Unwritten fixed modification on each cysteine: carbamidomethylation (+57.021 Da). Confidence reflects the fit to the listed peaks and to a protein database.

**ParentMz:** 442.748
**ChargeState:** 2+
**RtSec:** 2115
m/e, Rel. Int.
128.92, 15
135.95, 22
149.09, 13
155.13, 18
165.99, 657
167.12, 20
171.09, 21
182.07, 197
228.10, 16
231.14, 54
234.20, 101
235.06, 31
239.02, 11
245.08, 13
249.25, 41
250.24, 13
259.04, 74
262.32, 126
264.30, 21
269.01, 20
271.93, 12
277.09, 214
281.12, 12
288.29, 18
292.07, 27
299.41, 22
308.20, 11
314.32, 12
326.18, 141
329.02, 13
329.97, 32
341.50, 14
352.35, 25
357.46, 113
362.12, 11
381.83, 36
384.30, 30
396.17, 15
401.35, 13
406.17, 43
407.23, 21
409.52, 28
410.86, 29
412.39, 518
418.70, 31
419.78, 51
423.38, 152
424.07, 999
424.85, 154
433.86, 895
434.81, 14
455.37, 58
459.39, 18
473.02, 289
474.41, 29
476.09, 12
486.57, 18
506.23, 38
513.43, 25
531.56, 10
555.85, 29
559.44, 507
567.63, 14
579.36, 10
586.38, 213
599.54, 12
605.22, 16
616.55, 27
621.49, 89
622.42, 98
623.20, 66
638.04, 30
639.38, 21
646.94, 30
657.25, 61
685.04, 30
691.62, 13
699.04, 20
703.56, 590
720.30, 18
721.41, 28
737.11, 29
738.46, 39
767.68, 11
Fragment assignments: 182.07 [y1]; 326.18 [y3]; 473.02 [y4]; 586.38 [y5]; 657.25 [y6]; 299.41 [b3]; 412.39 [b4]; 559.44 [b5]; 616.55 [b6]; 703.56 [b7]; 455.37 [y4-H2O]; 639.38 [y6-H2O]; 738.46 [y7-H2O]; 433.86 [prec-H2O++]
Plausible peptides:
* KVALFGSY	99%
Mods: none
Chemical formula: C43H65N9O11
Monoisotopic mass: 883.4804 Da
Bond coverage: 6 of 7
Protein match: Flavodoxin (CLNEO_22200, A0A136WCU3)
Neutral mass: 883.481 Da

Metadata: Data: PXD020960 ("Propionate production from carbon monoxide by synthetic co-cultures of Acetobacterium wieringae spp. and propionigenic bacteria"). The study covers Acetobacterium wieringae and Anaerotignum neopropionicum DSM 3847. Experimental condition: strain: Acetobacterium wieringae strain JM + Anaerotignum neopropionicum DSM 3847; material: cell pellet; treatment: carbon monoxide with 20 mM acetate; medium: basal medium with 1 mM formate, 0.1 g/L yeast extract, 20 mM acetate, CO/N2/CO2 (50:30:20) headspace; time: day 15; extract: SDS lysate, in-gel trypsin digest; fraction: gel slice 4. Proteins were subjected to digestion with trypsin. The mass spectrometer used was LTQ Orbitrap, with CID as the fragmentation method. Fragments were measured at unit resolution, so match them within 0.5 m/z.